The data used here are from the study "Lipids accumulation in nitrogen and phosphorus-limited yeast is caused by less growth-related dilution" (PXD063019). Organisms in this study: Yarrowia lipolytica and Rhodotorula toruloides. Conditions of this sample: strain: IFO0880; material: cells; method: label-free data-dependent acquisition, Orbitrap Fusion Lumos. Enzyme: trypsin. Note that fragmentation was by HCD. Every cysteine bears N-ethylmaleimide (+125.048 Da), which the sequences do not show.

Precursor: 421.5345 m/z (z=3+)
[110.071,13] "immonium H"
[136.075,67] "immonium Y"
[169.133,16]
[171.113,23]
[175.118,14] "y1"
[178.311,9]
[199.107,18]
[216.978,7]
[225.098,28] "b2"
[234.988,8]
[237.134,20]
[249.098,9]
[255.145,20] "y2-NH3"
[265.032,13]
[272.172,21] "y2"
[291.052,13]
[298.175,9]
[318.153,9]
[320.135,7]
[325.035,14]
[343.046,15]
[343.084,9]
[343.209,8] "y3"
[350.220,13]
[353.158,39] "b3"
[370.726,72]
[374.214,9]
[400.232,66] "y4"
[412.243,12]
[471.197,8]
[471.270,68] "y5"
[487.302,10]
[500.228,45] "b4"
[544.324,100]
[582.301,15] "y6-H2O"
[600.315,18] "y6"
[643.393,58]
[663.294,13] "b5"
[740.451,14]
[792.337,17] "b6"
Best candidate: SHQFYEAGAPR
Confidence: almost certain, 99%
Not ruled out: none
Chemical formula: C56H79N17O17
Calculated mass: 1261.5840 Da
Precursor error: -1.8 ppm
Share of listed intensity explained: 48%
Backbone bonds with an ion: 9 of 10
From protein: Ribonuclease P/MRP protein subunit (FGENESH: predicted gene_15.145, A0A0K3CPU3)
Protein positions: 510-520
Protein's organism: Rhodotorula toruloides
Observed mass: 1261.582 Da